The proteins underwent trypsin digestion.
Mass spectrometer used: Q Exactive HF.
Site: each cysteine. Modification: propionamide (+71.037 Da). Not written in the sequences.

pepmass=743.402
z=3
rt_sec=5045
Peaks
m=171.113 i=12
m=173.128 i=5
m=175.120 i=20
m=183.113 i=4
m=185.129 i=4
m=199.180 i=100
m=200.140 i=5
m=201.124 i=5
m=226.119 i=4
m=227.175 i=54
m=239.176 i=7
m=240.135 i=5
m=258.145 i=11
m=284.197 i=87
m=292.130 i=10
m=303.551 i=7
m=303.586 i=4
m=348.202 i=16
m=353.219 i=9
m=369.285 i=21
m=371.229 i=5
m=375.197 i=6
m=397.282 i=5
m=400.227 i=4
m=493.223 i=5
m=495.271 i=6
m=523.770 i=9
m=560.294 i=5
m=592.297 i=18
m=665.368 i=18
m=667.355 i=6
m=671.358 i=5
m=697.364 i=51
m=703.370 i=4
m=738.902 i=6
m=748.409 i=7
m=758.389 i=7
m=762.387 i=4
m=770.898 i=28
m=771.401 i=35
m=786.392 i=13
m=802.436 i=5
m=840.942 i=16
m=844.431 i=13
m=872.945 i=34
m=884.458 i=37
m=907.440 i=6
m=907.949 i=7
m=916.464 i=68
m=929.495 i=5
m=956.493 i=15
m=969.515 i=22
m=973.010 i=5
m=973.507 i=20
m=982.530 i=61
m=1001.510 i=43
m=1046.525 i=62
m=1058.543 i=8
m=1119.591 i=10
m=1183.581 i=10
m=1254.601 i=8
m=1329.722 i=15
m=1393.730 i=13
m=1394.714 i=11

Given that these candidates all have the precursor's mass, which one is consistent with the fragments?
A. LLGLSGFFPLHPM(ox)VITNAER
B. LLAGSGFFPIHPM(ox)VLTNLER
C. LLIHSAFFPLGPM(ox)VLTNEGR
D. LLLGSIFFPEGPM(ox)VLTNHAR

Option A: LLGLSGFFPLHPM(ox)VITNAER. Totals of matched b and y ions: 19 for A, 3 for B, 3 for C and 6 for D.

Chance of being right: 99%
Peaks accounted for: y1 = 175.120, y3 = 375.197, y6 = 703.370, y7 = 802.436, y9 = 1046.525, y9^2+ = 523.770, y10 = 1183.581, y10^2+ = 592.297, y12 = 1393.730, y12^2+ = 697.364, y13^2+ = 770.898, y14^2+ = 844.431, y15^2+ = 872.945, y16^2+ = 916.464, y17^2+ = 973.010, y18^2+ = 1001.510, b2 = 227.175, b3 = 284.197, b4 = 397.282, y9-CH4SO = 982.530, y10-CH4SO = 1119.591, y10-CH4SO^2+ = 560.294, y12-CH4SO = 1329.722, y12-CH4SO^2+ = 665.368, y13-CH4SO^2+ = 738.902, y13-NH3^2+ = 762.387, y15-CH4SO^2+ = 840.942, y16-CH4SO^2+ = 884.458, y16-H2O^2+ = 907.440, y16-NH3^2+ = 907.949, y18-CH4SO^2+ = 969.515, a2 = 199.180, a4 = 369.285, internal-LG = 171.113, internal-LS-CO = 173.128, internal-LS-H2O = 183.113, internal-LS = 201.124, internal-GLS-H2O = 240.135, internal-GLS = 258.145, internal-SGF = 292.130, internal-PLH = 348.202, internal-LGLS = 371.229, internal-FPLH = 495.271, y13^2+ M+1 = 771.401